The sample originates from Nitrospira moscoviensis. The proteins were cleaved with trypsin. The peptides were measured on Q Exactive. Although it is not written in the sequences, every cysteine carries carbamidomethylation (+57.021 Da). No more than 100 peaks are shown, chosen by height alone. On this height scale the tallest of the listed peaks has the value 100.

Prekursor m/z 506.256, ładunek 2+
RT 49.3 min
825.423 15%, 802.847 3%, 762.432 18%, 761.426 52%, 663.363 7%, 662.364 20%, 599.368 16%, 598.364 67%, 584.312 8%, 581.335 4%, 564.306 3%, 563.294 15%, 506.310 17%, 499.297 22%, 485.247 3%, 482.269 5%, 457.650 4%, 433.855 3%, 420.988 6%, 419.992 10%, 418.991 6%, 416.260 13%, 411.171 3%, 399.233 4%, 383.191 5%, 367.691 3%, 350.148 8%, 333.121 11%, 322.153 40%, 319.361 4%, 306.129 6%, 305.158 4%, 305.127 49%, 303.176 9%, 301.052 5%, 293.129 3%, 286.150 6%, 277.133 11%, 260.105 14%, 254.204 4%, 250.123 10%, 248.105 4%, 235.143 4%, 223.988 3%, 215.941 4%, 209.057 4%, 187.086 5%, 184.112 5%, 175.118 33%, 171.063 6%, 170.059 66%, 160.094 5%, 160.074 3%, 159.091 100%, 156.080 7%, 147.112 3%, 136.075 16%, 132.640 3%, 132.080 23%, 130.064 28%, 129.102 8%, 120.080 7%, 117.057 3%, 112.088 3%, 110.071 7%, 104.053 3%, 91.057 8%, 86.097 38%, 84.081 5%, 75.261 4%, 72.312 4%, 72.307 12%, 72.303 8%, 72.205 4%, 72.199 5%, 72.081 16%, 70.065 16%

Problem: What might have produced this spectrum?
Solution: WYVM[Oxidation]IQR
P(correct): 99%

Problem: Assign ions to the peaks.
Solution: 72.081: imm V, 86.097: imm L/I, 104.053: imm M, 112.088: imm R-NH3, 136.075: imm Y, 159.091: imm W, 160.094: imm W 13C, 175.118: y1, 286.150: y2-NH3, 303.176: y2, 322.153: a2, 350.148: b2, 399.233: y3-NH3, 416.260: y3, 499.297: y4-CH4SO, 563.294: y4, 598.364: y5-CH4SO, 599.368: y5-CH4SO 13C, 662.364: y5, 663.363: y5 13C, 761.426: y6-CH4SO, 762.432: y6-CH4SO 13C, 825.423: y6

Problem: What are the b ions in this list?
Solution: b2.